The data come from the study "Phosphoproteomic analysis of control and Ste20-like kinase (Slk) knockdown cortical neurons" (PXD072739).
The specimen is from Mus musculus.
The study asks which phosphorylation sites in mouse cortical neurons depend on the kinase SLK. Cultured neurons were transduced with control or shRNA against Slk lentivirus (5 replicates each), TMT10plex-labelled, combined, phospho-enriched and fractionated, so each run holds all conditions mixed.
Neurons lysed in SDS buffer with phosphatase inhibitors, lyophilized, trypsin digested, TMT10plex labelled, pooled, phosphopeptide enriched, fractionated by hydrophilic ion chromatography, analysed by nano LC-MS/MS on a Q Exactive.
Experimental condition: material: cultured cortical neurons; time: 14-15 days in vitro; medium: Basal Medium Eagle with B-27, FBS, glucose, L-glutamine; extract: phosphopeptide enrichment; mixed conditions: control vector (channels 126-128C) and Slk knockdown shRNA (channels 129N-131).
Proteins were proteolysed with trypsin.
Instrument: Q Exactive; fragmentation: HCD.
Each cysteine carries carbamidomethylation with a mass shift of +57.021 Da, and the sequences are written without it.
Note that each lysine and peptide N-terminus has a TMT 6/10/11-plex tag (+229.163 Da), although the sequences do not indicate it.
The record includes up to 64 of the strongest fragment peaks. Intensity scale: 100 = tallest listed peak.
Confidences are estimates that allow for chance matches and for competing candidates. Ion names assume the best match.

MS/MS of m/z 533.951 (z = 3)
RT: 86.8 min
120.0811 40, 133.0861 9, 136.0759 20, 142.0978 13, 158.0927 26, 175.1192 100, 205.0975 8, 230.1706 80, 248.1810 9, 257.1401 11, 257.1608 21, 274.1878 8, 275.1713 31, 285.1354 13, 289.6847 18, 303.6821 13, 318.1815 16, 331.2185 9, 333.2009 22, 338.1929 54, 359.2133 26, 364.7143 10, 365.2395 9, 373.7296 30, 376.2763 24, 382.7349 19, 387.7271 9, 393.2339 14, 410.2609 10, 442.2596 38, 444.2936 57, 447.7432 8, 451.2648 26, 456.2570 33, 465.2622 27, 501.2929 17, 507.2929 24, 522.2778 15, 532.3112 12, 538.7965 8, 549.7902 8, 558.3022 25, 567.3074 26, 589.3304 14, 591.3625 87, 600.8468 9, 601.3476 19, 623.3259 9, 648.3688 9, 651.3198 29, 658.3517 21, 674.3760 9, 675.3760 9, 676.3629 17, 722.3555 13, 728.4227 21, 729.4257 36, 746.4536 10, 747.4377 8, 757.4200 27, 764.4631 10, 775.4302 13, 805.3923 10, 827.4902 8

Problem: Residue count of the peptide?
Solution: Length: 11 residues.

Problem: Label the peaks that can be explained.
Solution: 120.0811 (F immonium) | 136.0759 (Y immonium) | 158.0927 (y1-NH3) | 175.1192 (y1) | 205.0975 (internal FG) | 230.1706 (whole tag) | 257.1401 (internal HF-CO) | 257.1608 (y2-NH3) | 274.1878 (y2) | 275.1713 (b2(2+)) | 285.1354 (internal HF) | 303.6821 (b3(2+)) | 318.1815 (internal FGL) | 338.1929 (b4-H3PO4(2+)) | 364.7143 (y6(2+)) | 365.2395 (a1) | 387.7271 (b5-H3PO4(2+)) | 393.2339 (b1) | 444.2936 (y4) | 456.2570 (b6-H3PO4(2+)) | 501.2929 (precursor-H3PO4(3+)) | 532.3112 (b2-NH3) | 558.3022 (b8-H3PO4(2+)) | 589.3304 (b3-NH3) | 591.3625 (y5) | 675.3760 (b4-H3PO4) | 728.4227 (y6) | 827.4902 (y7)

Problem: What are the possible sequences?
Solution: YRGS(ph)VHFGLVR, probability 0.99

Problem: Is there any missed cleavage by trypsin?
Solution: Number missed: 1, directly after R2.